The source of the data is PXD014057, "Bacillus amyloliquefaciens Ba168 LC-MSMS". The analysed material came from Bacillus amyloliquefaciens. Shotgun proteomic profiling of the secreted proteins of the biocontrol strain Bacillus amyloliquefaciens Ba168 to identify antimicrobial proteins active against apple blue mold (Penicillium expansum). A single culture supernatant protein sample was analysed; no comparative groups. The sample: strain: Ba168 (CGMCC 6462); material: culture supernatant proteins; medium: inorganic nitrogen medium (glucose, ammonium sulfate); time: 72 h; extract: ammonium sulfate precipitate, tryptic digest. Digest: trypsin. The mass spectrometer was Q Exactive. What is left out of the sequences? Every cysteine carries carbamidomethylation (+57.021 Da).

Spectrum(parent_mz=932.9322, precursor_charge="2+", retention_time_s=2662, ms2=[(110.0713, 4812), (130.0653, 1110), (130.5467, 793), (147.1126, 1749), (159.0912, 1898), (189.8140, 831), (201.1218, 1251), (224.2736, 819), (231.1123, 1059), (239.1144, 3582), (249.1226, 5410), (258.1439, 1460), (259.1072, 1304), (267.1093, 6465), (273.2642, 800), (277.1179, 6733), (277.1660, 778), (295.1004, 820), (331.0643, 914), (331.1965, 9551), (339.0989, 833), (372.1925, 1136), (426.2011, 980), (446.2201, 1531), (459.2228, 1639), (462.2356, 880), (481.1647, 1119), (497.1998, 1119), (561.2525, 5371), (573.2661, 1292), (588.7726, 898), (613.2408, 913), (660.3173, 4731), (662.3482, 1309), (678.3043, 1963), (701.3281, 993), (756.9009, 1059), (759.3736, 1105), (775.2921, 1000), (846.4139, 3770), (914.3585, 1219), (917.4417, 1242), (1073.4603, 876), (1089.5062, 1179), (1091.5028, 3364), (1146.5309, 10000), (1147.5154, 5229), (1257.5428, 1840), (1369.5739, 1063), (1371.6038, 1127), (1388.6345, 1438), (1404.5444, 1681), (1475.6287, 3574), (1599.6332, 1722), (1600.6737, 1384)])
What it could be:
1. EFLSNQGGDASVVDDPSK, 99%
Elemental formula: C78H121N21O32; Explained intensity: 54%; Bonds covered: 12 of 17; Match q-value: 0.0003
What each peak is:
y1: 147.1126
int LS: 201.1218
a2: 249.1226
int ASV: 258.1439
b2-H2O: 259.1072
b2: 277.1179
y3: 331.1965
b3-H2O: 372.1925
y4: 446.2201
b4-H2O: 459.2228
int FLSN: 462.2356
y5: 561.2525
b5-H2O: 573.2661
y6: 660.3173
b6-H2O: 701.3281
y7: 759.3736
y8: 846.4139
y9: 917.4417
y11: 1089.5062
y12: 1146.5309
y13-NH3: 1257.5428
y14-NH3: 1371.6038
y14: 1388.6345